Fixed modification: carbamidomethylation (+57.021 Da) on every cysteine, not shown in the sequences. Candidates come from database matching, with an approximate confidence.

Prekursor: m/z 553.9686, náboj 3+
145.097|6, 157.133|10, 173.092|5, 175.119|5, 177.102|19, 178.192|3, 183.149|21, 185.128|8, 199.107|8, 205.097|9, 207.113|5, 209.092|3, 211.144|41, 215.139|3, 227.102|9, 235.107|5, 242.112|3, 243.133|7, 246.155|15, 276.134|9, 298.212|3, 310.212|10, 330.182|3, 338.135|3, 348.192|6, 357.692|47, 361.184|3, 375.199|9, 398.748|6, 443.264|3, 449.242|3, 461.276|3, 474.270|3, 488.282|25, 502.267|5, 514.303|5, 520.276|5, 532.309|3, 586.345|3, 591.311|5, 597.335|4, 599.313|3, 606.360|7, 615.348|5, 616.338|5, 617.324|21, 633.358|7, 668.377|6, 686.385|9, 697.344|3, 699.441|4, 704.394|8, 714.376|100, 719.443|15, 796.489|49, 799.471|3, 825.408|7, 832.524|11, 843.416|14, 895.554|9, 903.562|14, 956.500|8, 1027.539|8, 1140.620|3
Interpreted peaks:
a2: 145.097
internal LA-CO: 157.133
b2: 173.092
y1: 175.119
internal LA: 185.128
internal EP-CO: 199.107
internal SF-CO: 207.113
internal EP-H2O: 209.092
internal LE-CO: 215.139
internal EP: 227.102
internal SF: 235.107
b3-H2O: 242.112
internal LE: 243.133
y2: 246.155
internal LLA: 298.212
internal SFL-H2O: 330.182
internal SFL: 348.192
y6^2: 357.692
y3: 375.199
internal TSFL: 449.242
internal SFLL: 461.276
y4: 488.282
b5-H2O: 502.267
b5: 520.276
y5-H2O: 599.313
b6-H2O: 615.348
y5: 617.324
b6: 633.358
b7-H2O: 686.385
y6-NH3: 697.344
b7: 704.394
y6: 714.376
b8-H2O: 799.471
y7-H2O: 825.408
y7: 843.416
y8: 956.500
y9: 1027.539
y10: 1140.620
Interpretation: ATSFLLALEPELEAR
Confidence: high
Other candidates: none
Monoisotopic mass: 1658.8879 Da | Mass error: -2.4 ppm | Share of listed intensity explained: 60% | Bond coverage: 11 of 14 | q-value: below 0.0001 | Protein match: Dolichyl-diphosphooligosaccharide--protein glycosyltransferase subunit 1 (RPN1, P04843) | Order not fixed by the main ion series: A1-T2, S3-L5
Further peaks fit a co-eluting peptide: GFALLNFVVK [z=2] - b2 205.097, b3 276.134, y5 606.360, y6 719.443, y7 832.524, y8 903.562

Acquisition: This one is from Homo sapiens. The sample: material: retinal pigment epithelium, organelle-enriched fraction; clinical group: no AMD (Minnesota Grading System stage 1). Protease used: trypsin. Mass spectrometer used: Orbitrap Fusion Lumos.